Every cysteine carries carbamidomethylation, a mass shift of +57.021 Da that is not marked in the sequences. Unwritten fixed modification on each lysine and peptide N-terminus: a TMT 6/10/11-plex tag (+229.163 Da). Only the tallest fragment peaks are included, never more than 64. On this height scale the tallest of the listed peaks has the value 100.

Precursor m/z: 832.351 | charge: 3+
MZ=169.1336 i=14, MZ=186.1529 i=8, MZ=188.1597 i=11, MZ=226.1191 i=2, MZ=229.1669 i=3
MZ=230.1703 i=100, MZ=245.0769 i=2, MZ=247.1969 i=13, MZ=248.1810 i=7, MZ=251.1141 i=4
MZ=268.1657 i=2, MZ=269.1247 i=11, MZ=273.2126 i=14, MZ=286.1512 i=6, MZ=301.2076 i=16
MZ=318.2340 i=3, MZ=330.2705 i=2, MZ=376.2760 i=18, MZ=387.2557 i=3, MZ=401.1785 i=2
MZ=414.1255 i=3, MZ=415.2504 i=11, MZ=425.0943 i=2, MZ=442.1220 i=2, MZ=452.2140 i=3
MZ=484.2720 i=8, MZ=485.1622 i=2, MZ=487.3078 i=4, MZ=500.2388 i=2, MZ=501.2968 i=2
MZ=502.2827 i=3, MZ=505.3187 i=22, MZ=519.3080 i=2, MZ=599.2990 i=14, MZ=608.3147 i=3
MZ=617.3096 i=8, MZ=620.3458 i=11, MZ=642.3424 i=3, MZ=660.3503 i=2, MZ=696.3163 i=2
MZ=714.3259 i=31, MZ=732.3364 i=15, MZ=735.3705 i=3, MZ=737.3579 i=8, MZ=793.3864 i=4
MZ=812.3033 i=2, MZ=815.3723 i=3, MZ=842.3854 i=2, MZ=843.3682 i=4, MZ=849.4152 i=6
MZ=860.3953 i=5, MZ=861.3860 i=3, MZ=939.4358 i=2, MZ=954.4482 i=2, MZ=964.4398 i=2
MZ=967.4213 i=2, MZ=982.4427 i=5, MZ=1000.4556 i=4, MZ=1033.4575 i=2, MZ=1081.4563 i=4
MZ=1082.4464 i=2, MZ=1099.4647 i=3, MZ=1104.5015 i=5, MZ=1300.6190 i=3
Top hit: ANS(ph)DDERPVAS(ph)DNDDEK
Conf.: confident
Other candidates: n/a
Elemental formula: C88[13C]8H155N25[15N]2O46P2
Explained intensity: 61%
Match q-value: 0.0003
Source protein: RNA polymerase-associated protein LEO1 (LEO1, Q8WVC0)
Residues: 210-226
Species: Homo sapiens
Measured neutral mass: 2494.031 Da
Order taken from the database: S3-D5, E6-S11
Ion assignments: y1 = 376.28, y2 = 505.32, y3 = 620.35, y4 = 735.37, y5 = 849.42, y6 = 964.44, b1 = 301.21, b2 = 415.25, b5 = 812.30, y2-H2O = 487.31, y7-H3PO4 = 1033.46, y8-H3PO4 = 1104.50, y10-H3PO4 = 1300.62, y12-H3PO4++ = 793.39, b3-H3PO4 = 484.27, b4-H3PO4 = 599.30, b5-H3PO4 = 714.33, b6-H3PO4 = 843.37, b7-H3PO4++ = 500.24, a1 = 273.21, a2 = 387.26, int PVA = 268.17, int DER = 401.18, tag ion = 230.17

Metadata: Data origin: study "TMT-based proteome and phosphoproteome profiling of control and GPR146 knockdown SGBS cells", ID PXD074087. The specimen is from Homo sapiens. Conditions of this sample: strain: SGBS; material: preadipocyte cells; extract: TiO2-enriched phosphopeptides; multiplexed conditions: control and GPR146 knockdown, 3 replicates each. Proteins were subjected to digestion with trypsin. The fragmentation method was HCD, and the measurements were made on Orbitrap Fusion Lumos.